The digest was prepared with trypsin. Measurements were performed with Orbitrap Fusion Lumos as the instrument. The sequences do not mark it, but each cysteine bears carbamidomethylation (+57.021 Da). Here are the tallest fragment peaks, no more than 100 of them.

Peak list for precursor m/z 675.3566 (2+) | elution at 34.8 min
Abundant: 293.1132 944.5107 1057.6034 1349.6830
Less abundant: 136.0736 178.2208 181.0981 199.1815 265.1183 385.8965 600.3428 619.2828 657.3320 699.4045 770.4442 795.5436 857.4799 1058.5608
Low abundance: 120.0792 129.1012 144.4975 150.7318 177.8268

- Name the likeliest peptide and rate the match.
  YEISSAVVQTPR - very strong

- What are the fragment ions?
  136.07 (imm. Y) | 265.12 (a2) | 293.11 (b2) | 600.34 (y5) | 699.40 (y6) | 770.44 (y7) | 857.48 (y8) | 944.51 (y9) | 1057.60 (y10)

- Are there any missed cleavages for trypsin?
  It has none.

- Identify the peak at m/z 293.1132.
  The identity of the m/z 293.1132 peak is b2: the first 2 residues (YE), charge 1+.

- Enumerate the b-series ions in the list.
  b2.

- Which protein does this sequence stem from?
  Peptide transporter family 1 (yin, P91679), residues 415 to 426.